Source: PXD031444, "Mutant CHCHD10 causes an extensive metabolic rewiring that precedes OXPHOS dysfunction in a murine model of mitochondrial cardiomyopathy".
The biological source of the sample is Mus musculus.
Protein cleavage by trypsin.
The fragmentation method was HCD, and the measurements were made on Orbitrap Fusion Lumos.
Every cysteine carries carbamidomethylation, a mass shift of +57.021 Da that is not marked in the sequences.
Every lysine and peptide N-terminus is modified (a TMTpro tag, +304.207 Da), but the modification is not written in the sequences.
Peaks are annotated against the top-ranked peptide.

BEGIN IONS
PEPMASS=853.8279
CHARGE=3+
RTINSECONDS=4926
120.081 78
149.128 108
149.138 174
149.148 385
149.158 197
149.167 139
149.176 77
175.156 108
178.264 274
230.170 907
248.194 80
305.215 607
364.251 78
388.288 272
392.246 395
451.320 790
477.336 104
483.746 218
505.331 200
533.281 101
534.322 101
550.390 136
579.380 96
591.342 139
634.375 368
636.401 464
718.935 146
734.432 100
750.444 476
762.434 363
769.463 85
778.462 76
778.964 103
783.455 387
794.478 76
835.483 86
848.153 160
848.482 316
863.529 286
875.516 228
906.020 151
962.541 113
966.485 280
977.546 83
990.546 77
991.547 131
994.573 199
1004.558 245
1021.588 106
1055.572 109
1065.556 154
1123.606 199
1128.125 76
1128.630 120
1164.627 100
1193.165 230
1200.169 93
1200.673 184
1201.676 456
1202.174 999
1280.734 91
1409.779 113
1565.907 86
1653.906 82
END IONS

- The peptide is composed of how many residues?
  A total of 14 residues.

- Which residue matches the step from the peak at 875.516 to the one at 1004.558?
  Here the gap is 129.042, a match for glutamate (E) with its residue mass of 129.043.

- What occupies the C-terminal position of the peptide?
  That is lysine (K).

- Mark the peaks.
  451.320,y1+
579.380,y2+
636.401,y3+
750.444,y4+
863.529,y5+
994.573,y6+
1123.606,y7+
778.462,y8++
392.246,b1+
505.331,b2+
634.375,b3+
762.434,b4+
875.516,b5+
1004.558,b6+
718.935,b7++
1565.907,b8+
783.455,b8++
962.541,b11++
977.546,y6-NH3+
364.251,a1+
477.336,a2+
848.153,parent-NH3+++
305.215,intact tag
778.964,y8++ isotope
848.482,parent-NH3+++ isotope

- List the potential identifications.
  * SIEQLEKEMLNGQK, 99%

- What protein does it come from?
  Glycerol-3-phosphate dehydrogenase [NAD(+)], cytoplasmic (Gpd1, P13707), residues 283 to 296.

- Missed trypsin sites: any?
  It contains 1, located after K7.

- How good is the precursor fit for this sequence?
  We calculate m/z 853.8259, so the error is +2.3 ppm.

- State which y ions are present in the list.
  y1, y2, y3, y4, y5, y6, y7 and y8.